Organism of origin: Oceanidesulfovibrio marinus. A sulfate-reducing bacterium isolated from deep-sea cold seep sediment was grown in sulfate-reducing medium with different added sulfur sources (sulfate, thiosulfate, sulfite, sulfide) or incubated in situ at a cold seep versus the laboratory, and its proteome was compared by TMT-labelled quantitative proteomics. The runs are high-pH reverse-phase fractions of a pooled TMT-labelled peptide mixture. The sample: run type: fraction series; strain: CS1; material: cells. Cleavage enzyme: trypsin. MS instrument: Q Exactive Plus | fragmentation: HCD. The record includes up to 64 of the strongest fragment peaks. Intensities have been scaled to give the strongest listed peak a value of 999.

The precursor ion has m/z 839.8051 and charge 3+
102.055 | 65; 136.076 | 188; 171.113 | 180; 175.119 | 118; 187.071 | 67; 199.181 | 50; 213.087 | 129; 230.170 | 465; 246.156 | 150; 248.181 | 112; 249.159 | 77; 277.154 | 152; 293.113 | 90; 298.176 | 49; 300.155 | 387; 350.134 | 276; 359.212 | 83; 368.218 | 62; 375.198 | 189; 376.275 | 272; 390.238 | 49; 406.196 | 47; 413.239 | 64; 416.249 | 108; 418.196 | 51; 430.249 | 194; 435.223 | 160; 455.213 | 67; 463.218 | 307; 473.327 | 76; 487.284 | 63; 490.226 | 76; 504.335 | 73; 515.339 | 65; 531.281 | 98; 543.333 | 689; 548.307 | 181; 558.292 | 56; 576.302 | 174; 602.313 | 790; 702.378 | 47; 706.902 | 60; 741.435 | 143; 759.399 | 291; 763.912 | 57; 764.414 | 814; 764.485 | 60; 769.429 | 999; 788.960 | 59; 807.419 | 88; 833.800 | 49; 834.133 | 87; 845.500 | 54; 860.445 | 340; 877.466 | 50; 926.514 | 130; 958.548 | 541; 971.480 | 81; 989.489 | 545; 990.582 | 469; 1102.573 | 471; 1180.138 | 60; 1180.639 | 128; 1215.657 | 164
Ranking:
1. (tmt)-WADPEINK(tmt)DPEFLQK(tmt) | 0.99
Elemental formula: C108[13C]12H184N23[15N]3O32
Theoretical neutral mass: 2516.3884 Da
Backbone bonds with an ion: 10 of 14
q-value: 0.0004
Protein: Phosphoenolpyruvate synthase (DQK91_06945, A0A6P1ZK04)
Location: 109-123
Measured neutral mass: 2516.393 Da
Cleavage: one end was not made by the enzyme
Stretches of unproven order: P4-E5, N7-K8, P10-E11, F12-L13
Assigned peaks:
764.414: b9++
602.313: b3
958.548: y12++
990.582: y6
230.170: intact tag
376.275: y1
926.514: int(PEINK(tmt)D)
416.249: b1
834.133: parent-NH3+++
504.335: y2
455.213: int(DPEI)
102.055: Imm-E
487.284: b2
706.902: b8++
764.485: y4
788.960: y9++
845.500: y10++
877.466: b11++
833.800: parent-H2O+++